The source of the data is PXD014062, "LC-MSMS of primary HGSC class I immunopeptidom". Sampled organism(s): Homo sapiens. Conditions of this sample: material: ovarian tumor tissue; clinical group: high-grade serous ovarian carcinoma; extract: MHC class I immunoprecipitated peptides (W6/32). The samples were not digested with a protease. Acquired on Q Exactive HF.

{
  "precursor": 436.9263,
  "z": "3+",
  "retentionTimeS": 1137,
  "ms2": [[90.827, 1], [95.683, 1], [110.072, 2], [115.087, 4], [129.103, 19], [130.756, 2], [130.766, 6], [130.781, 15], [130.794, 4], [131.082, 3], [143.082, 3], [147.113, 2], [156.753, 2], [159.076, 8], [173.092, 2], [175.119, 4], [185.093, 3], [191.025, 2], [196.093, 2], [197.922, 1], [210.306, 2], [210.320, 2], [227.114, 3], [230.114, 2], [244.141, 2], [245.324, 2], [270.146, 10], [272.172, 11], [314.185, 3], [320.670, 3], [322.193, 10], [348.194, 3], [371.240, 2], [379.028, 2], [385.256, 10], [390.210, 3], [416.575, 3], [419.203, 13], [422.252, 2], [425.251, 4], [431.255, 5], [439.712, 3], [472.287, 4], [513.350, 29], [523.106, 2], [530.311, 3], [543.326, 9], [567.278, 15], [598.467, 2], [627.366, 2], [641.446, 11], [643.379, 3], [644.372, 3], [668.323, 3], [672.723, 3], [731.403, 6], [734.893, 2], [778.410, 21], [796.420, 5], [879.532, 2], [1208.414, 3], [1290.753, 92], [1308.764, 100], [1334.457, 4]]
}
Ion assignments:
m/z 175.12: y1
m/z 272.17: y2
m/z 385.26: y3
m/z 513.35: y4
m/z 641.45: y5
m/z 244.14: b2
m/z 567.28: b4
m/z 668.32: b5
m/z 796.42: b6
m/z 227.11: b2-NH3
m/z 778.41: b6-H2O
m/z 431.26: prec-NH3 3+
m/z 1308.76: prec
m/z 110.07: imm. H
Putative peptide: SRWHTKKLPR
How sure: 0.99
PTMs: none; Elemental formula: C59H97N21O13; Calculated monoisotopic mass: 1307.7575 Da; Bond coverage: 7 of 9; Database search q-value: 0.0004